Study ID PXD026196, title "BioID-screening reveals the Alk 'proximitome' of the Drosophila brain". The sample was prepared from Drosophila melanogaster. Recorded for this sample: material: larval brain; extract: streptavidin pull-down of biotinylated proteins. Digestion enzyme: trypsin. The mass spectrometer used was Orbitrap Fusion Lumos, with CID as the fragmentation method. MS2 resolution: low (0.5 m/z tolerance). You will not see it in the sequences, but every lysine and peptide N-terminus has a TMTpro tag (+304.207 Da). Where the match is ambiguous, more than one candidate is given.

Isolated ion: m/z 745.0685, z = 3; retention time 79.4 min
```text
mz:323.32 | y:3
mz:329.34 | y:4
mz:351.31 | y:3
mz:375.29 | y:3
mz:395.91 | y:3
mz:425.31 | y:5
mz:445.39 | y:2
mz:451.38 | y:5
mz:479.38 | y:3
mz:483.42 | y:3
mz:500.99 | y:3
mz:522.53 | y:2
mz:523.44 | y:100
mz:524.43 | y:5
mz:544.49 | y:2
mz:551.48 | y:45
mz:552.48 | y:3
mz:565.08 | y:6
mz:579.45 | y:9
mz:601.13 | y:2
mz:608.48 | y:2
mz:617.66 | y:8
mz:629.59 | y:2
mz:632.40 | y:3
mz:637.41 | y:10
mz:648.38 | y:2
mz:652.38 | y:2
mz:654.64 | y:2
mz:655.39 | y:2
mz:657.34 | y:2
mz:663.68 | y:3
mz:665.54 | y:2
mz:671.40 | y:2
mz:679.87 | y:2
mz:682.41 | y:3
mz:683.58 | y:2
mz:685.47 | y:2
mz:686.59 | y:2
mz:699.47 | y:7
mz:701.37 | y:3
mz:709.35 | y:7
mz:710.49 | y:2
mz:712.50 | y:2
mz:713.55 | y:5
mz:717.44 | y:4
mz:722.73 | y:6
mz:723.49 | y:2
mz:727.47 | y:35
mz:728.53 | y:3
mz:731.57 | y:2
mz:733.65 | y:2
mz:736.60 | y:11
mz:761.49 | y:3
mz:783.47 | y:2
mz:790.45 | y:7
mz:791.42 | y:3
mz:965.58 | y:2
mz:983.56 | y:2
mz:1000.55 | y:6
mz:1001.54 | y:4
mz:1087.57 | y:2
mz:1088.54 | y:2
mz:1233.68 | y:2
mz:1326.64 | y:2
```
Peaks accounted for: 579.45: y5; 790.45: y7 +PN; 1000.55: y9 +PL; 500.99: y9²⁺; 1087.57: y10 +S; 544.49: y10²⁺; 682.41: b3 +LTY; 783.47: b4 +T; 1233.68: b8; 617.66: b8²⁺; 965.58: b6-H2O; 791.42: y7 iso1; 1001.54: y9 iso1
Best hit: LTYTLSYSPLPNGIM[Oxidation]SR
Confidence: good
Also possible: none close
Mods: oxidation on M15 | Elemental formula: C94[13C]7H162N22[15N]2O30S | Bonds covered: 6 of 16 | Protein's organism: Drosophila melanogaster | Order taken from the database: L1-Y3, L5-Y7, P9-L10, P11-N12, G13-R17